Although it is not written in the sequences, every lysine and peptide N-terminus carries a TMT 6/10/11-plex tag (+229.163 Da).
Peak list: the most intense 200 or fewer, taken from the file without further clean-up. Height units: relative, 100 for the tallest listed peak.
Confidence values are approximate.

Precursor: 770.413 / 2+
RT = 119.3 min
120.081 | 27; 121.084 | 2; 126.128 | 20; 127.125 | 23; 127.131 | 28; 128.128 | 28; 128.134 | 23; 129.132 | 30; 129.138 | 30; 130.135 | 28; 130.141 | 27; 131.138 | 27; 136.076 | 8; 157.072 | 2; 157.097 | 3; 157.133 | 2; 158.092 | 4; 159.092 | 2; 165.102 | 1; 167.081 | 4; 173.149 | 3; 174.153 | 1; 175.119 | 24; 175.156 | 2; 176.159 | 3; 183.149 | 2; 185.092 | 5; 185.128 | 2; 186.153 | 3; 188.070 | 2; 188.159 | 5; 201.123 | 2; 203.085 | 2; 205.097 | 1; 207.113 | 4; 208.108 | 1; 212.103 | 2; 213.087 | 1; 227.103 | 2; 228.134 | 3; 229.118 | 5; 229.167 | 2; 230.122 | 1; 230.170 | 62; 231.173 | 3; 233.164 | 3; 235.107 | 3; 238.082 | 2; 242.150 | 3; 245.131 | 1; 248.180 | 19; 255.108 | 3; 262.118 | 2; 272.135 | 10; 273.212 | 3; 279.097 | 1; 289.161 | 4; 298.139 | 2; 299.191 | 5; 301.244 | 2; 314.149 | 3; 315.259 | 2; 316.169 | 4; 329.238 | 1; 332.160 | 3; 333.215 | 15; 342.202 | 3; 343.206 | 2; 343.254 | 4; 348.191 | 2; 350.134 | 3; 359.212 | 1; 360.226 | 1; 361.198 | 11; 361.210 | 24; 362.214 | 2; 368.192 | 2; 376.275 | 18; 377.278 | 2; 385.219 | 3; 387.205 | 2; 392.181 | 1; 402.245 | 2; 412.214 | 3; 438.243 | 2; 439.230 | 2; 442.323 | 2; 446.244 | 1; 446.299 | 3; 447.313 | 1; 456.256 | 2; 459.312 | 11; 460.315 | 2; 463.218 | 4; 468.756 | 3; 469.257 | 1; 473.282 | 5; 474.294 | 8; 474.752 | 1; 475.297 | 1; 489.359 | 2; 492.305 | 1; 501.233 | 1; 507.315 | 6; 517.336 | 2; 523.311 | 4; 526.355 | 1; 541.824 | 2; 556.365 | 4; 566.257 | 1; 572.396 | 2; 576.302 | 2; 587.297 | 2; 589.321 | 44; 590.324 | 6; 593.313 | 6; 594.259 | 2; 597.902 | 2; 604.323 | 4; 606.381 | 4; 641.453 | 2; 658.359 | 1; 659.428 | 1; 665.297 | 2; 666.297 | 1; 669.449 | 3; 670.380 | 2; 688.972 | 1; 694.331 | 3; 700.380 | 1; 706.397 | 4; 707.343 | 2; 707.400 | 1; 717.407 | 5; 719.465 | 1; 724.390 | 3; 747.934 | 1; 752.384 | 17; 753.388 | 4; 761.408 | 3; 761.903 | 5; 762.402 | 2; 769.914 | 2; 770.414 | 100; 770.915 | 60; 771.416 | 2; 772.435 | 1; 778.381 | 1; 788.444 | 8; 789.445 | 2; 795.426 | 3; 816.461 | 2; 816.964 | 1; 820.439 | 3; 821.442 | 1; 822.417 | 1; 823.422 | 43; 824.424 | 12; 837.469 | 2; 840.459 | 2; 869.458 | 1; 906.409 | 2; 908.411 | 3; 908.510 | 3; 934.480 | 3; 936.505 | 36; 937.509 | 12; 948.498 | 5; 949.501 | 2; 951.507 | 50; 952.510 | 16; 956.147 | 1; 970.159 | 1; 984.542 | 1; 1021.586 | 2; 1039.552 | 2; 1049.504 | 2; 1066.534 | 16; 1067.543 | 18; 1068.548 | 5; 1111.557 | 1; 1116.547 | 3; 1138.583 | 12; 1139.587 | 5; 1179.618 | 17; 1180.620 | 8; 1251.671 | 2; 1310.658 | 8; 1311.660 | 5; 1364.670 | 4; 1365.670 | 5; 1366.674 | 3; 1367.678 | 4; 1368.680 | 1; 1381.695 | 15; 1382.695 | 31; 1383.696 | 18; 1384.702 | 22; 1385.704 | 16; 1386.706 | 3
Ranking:
1. MLDYALMALNR - confident, 99%
Elemental formula: C65[13C]4H115N16[15N]O18S2
Share of listed intensity explained: 70%
Bond coverage: 10 of 10
Observed mass: 1538.811 Da
What each peak is:
m/z 770.414: parent²⁺
m/z 230.170: tag ion
m/z 770.915: parent²⁺ M+1
m/z 951.507: y8
m/z 589.321: b3
m/z 823.422: b5
m/z 936.505: b6
m/z 129.138: reporter ion
m/z 129.132: reporter ion
m/z 128.128: reporter ion
m/z 130.135: reporter ion
m/z 127.131: reporter ion
m/z 131.138: reporter ion
m/z 130.141: reporter ion
m/z 361.210: b1
m/z 175.119: y1
m/z 128.134: reporter ion
m/z 127.125: reporter ion
m/z 126.128: reporter ion
m/z 1067.543: b7
m/z 752.384: b4
m/z 1179.618: y10
m/z 952.510: y8 M+1
m/z 1066.534: y9
m/z 333.215: a1
m/z 937.509: b6 M+1
m/z 824.424: b5 M+1
m/z 1138.583: b8
m/z 272.135: y2-NH3
m/z 788.444: y7
m/z 474.294: b2
m/z 1180.620: y10 M+1
m/z 136.076: immonium Y
m/z 590.324: b3 M+1
m/z 717.407: y6
m/z 473.282: y4
m/z 1139.587: b8 M+1
m/z 229.118: internal LD
m/z 1068.548: b7 M+1
m/z 761.903: parent-NH3²⁺
m/z 207.113: internal YA-CO
m/z 604.323: y5
m/z 753.388: b4 M+1
m/z 463.218: internal LDYA
m/z 158.092: y1-NH3
m/z 289.161: y2
m/z 316.169: internal ALM
m/z 795.426: a5
m/z 385.219: y3-NH3
m/z 235.107: internal YA
m/z 908.510: a6
m/z 446.299: a2
m/z 231.173: tag ion M+1
m/z 934.480: y8-NH3
m/z 350.134: internal DYA
m/z 761.408: parent-H2O²⁺
m/z 724.390: a4
m/z 228.134: internal LN
m/z 402.245: y3
m/z 1049.504: y9-NH3
m/z 771.416: parent²⁺ M+2
m/z 789.445: y7 M+1
m/z 348.191: internal YAL
m/z 362.214: b1 M+1
m/z 185.128: internal AL
m/z 456.256: y4-NH3
m/z 762.402: parent-NH3²⁺ M+1
m/z 587.297: y5-NH3
m/z 157.133: internal AL-CO
m/z 201.123: internal LD-CO
m/z 387.205: internal ALMA
m/z 1039.552: a7
m/z 203.085: internal MA
m/z 1251.671: b9
m/z 475.297: b2 M+1
m/z 700.380: y6-NH3
m/z 392.181: internal LDY
m/z 230.122: internal LD M+1
m/z 245.131: internal LM
m/z 279.097: internal DY
Probable co-eluting peptide: LVNLPAKPIPDAFDWR/3 at m/z 770.78, with y2 361.198, b2 442.323, b3 556.365, b4 669.449, y5 694.331, y7 906.409, y9 1116.547

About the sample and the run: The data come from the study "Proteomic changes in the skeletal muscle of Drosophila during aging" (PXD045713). Species: Drosophila melanogaster. Digestion enzyme: trypsin. MS instrument: Orbitrap Fusion | fragmentation: HCD.